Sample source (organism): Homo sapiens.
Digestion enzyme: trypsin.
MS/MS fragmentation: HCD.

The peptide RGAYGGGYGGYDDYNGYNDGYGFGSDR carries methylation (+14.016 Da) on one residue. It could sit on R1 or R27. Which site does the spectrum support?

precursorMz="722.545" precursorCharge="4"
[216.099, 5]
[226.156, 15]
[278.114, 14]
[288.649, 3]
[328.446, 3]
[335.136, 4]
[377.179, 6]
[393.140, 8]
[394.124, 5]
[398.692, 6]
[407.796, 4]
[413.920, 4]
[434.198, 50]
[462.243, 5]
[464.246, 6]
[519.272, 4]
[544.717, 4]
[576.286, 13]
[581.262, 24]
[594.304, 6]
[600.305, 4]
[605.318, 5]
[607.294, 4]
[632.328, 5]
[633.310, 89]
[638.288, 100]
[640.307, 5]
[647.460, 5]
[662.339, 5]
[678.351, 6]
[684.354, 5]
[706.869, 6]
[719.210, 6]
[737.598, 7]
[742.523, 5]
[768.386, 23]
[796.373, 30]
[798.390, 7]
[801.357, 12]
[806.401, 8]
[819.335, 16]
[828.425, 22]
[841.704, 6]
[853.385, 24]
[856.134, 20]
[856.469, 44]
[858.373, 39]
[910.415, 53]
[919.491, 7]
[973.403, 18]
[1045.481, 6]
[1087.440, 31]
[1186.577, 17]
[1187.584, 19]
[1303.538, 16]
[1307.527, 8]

What is seen for b7 at 633.310, y6 at 638.288 and b10 at 910.415 fits R1 and does not fit R27. The peptide is R[Methyl]GAYGGGYGGYDDYNGYNDGYGFGSDR, with the modification on R1.

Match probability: 99%
Assigned peaks:
- 638.29: y6
- 633.31: b7
- 910.42: b10
- 434.20: y4
- 858.37: y8
- 1087.44: y10
- 796.37: b8
- 581.26: y5
- 853.39: b9
- 973.40: y9
- 1303.54: b13
- 819.34: b16++
- 278.11: internal-YN
- 576.29: b6
- 801.36: y7
- 1307.53: y12
- 393.14: internal-DYN
- 398.69: b8++
- 377.18: y3
- 462.24: b4
- 394.12: internal-YDD
- 605.32: a7
- 519.27: b5
- 335.14: internal-YNG
- 288.65: b6++